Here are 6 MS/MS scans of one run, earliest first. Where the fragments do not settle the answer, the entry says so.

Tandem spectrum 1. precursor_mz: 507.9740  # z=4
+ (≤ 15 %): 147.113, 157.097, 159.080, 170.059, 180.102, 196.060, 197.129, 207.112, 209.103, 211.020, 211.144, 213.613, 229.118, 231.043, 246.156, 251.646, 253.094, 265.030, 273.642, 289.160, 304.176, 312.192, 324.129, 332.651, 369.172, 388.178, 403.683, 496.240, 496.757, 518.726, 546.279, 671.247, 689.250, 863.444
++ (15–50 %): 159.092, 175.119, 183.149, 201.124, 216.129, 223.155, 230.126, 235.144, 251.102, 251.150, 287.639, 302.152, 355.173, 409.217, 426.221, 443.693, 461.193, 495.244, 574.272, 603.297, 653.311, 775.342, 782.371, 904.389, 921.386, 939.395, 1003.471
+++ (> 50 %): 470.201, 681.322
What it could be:
1. HIAHDYSDPLTWS[Phospho]HNR [confident]
Modified residues: phosphorylation on S13; Elemental formula: C86H122N27O29P; Precursor neutral mass: 2027.867 Da
Fragment annotation:
y1 175.119
y2 289.160
y3 426.221
y3 2+ 213.613
b2 251.150
b4 2+ 230.126
b5 574.272
b5 2+ 287.639
b6 2+ 369.172
b8 939.395
b8 2+ 470.201
b9 2+ 518.726
y4-H3PO4 495.244
y5-H3PO4 681.322
y6-H3PO4 782.371
y8-H3PO4 2+ 496.757
b3-H2O 304.176
b7-H2O 2+ 403.683
b8-H2O 921.386
b8-H2O 2+ 461.193
a2 223.155
a5 546.279
PL-CO internal 183.149
AH internal 209.103
PL internal 211.144
YS internal 251.102
HD internal 253.094
PLT internal 312.192
AHD internal 324.129
W immonium 159.092

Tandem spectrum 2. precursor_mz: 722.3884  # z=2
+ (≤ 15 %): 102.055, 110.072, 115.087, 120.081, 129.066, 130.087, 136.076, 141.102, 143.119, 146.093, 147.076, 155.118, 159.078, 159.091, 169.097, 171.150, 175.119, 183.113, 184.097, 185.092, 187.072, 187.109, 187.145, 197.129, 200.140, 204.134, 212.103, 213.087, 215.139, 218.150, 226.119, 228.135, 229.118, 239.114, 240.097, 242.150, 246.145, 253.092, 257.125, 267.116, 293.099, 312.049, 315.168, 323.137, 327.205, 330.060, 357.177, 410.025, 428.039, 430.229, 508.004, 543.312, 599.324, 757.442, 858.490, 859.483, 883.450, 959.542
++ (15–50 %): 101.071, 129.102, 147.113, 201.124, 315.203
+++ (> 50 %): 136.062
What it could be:
1. DLQQTTTLLDPAK [confident]
Modified residues: none; Elemental formula: C62H106N16O23; Precursor neutral mass: 1442.762 Da
Fragment annotation:
y1 147.113
y2 218.150
y3 315.203
y4 430.229
y5 543.312
y7 757.442
y8 858.490
y9 959.542
b2 229.118
b3 357.177
y1-H2O 129.102
y1-NH3 130.087
y2-H2O 200.140
y11-H2O 2+ 599.324
b8-H2O 883.450
a2 201.124
Q immonium 101.071

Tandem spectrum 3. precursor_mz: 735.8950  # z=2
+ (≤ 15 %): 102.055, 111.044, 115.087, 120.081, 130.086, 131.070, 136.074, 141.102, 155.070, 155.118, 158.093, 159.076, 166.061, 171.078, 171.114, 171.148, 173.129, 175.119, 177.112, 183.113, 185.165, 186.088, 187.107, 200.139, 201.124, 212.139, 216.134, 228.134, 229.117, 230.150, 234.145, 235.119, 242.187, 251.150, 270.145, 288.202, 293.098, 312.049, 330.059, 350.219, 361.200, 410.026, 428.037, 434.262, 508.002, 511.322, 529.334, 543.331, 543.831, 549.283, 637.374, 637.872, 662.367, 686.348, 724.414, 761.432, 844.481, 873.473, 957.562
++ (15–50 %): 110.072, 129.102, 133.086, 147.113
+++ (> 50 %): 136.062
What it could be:
1. VSTKLT[Phospho]VLDSLSK [confident]
Modified residues: phosphorylation on T6; Elemental formula: C61H112N15O24P; Precursor neutral mass: 1469.775 Da
Fragment annotation:
y1 147.113
y2 234.145
y4 434.262
y5 549.283
y6 662.367
y7 761.432
y12 2+ 686.348
b2 187.107
b5 529.334
y1-H2O 129.102
y1-NH3 130.086
y2-H2O 216.134
y8-H3PO4 844.481
y9-H3PO4 957.562
y10-H3PO4 2+ 543.331
y12-H3PO4 2+ 637.374
b3-H2O 270.145
b5-H2O 511.322
y10-H3PO4 2+ isotope 543.831
y12-H3PO4 2+ isotope 637.872

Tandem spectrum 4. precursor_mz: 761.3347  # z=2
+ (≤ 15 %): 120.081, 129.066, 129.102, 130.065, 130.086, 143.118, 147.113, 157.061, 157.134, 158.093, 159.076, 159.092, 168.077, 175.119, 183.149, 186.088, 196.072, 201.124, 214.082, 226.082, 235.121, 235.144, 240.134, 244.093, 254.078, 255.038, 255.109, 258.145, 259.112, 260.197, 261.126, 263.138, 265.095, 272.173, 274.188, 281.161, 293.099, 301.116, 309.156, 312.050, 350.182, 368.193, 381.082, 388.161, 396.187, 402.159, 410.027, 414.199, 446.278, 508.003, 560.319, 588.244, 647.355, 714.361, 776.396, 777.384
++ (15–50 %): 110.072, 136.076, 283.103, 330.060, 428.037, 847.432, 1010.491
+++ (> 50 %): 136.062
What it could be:
1. SS[Phospho]SGLYAESNWLK [likely]
2. S[Phospho]SSGLYAESNWLK [unlikely]
Precursor neutral mass: 1520.655 Da
Fragment annotation, taking the likeliest candidate:
y1 147.113
y2 260.197
y3 446.278
y4 560.319
y5 647.355
y6 776.396
y7 847.432
y8 1010.491
b2 255.038
y1-H2O 129.102
y1-NH3 130.086
b2-H3PO4 157.061
b3-H3PO4 244.093
b4-H3PO4 301.116
b4-H2O 381.082
b5-H3PO4 414.199
SGL-H2O internal 240.134
SGL internal 258.145
SNW internal 388.161
AESN internal 402.159
Y immonium 136.076
W immonium 159.092

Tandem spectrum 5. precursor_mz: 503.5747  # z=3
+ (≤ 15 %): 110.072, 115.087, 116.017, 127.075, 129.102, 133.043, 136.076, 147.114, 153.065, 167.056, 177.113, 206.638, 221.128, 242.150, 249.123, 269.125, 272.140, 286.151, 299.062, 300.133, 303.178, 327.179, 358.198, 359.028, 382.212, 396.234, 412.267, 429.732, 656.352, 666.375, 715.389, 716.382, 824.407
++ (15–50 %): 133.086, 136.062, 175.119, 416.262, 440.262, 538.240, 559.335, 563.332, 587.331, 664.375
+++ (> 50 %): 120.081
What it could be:
1. S[Phospho]RTIFC[Carbamidomethyl]TFLQR [likely]
2. SRT[Phospho]IFC[Carbamidomethyl]TFLQR [unlikely]
Precursor neutral mass: 1507.702 Da
Fragment annotation, taking the likeliest candidate:
y1 175.119
y2 303.178
y3 416.262
y4 563.332
y5 664.375
y6 824.407
b4 538.240
y2-NH3 286.151
b3-H3PO4 327.179
b4-H3PO4 440.262
b5-H3PO4 587.331
TF-CO internal 221.128
LQ internal 242.150
TF internal 249.123
F immonium 120.081
C(cam) immonium 133.043

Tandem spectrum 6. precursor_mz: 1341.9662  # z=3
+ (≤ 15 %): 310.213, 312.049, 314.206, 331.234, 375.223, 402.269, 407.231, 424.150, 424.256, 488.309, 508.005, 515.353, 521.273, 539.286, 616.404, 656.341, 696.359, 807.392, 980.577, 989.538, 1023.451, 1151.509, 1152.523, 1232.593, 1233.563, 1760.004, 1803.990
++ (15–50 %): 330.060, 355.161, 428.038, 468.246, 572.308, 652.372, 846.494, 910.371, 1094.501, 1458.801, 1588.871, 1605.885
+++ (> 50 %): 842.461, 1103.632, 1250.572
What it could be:
1. DTPSGHWEIAGVPVLFDWGYFSDQENSFPQELLDK [probable]
Modified residues: none; Elemental formula: C186H259N43O58; Precursor neutral mass: 4022.877 Da
Fragment annotation:
y3 375.223
y4 488.309
y7 842.461
y8 989.538
b8 910.371
b9 1023.451
b10 1094.501
b11 1151.509
b12 1250.572
b12-H2O 1232.593
PVL internal 310.213
PQE internal 355.161
PQEL internal 468.246
PVLFD internal 572.308
PQELLD internal 696.359

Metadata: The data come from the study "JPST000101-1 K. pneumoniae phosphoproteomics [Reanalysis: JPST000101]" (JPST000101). Sample source (organism): Klebsiella pneumoniae. Sample conditions: extract: phosphopeptide enrichment. The proteins underwent trypsin digestion. Instrument used: TripleTOF 5600.